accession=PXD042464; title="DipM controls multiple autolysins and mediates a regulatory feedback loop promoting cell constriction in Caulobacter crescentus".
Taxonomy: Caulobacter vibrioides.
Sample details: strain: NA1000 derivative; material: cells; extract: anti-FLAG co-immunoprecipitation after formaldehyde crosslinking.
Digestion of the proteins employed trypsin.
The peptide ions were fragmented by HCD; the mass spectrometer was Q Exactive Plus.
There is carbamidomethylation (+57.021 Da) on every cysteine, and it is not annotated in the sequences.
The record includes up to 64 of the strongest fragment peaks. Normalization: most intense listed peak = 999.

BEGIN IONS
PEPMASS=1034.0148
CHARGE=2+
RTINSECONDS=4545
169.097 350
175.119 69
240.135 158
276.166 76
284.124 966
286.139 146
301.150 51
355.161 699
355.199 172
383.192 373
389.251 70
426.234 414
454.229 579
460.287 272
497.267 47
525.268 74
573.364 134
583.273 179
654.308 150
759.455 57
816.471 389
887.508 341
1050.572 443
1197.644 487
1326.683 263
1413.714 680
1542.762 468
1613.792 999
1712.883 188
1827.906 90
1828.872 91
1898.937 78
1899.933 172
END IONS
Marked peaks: {"169.097": "b2", "175.119": "y1", "240.135": "b3", "276.166": "y2", "284.124": "internal PAD", "286.139": "internal ADV", "355.161": "b4", "383.192": "internal PADV", "389.251": "y3", "426.234": "a5", "454.229": "b5", "460.287": "y4", "525.268": "b6", "573.364": "y5", "583.273": "internal PADVAE", "654.308": "b7", "759.455": "y6", "816.471": "y7", "887.508": "y8", "1050.572": "y9", "1197.644": "y10", "1326.683": "y11", "1413.714": "y12", "1542.762": "y13", "1613.792": "y14", "1712.883": "y15", "1827.906": "y16", "1898.937": "y17", "1899.933": "y17 isotope"}
Putative IDs:
- APADVAESEFYAGWIALTR [0.99]
PTMs: none
Calculated mass: 2066.0109 Da
Intensity explained: 96%
Cleavages seen: 17 of 18
Source protein: Soluble lytic murein transglycosylase SdpA (sdpA, A0A0H3C7P1)
Organism: Caulobacter vibrioides
Measured neutral mass: 2066.015 Da
Cleavage: one end was not made by the enzyme
Stretches of unproven order: A1-P2